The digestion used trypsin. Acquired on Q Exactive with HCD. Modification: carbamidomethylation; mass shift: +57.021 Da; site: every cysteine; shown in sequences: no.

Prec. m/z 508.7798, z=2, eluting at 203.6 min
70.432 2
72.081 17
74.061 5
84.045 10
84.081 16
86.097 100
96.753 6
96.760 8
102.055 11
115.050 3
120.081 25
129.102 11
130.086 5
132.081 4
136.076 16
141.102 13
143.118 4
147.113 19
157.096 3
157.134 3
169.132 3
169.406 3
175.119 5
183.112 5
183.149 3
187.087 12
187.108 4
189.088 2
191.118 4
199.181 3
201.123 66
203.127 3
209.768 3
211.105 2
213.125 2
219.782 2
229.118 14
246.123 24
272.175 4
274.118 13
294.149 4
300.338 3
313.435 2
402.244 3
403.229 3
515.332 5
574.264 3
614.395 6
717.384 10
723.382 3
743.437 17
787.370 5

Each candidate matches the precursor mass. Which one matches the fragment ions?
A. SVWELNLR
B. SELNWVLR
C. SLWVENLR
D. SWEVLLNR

Candidate D. Ion types: b and y; matched: 4 for A, 1 for B, 3 for C and 6 for D.

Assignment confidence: almost certain
Fragment ions: 72.081 [imm V]; 84.045 [imm E-H2O]; 86.097 [imm L/I]; 102.055 [imm E]; 175.119 [y1]; 246.123 [a2]; 274.118 [b2]; 402.244 [y3]; 515.332 [y4]; 614.395 [y5]; 743.437 [y6]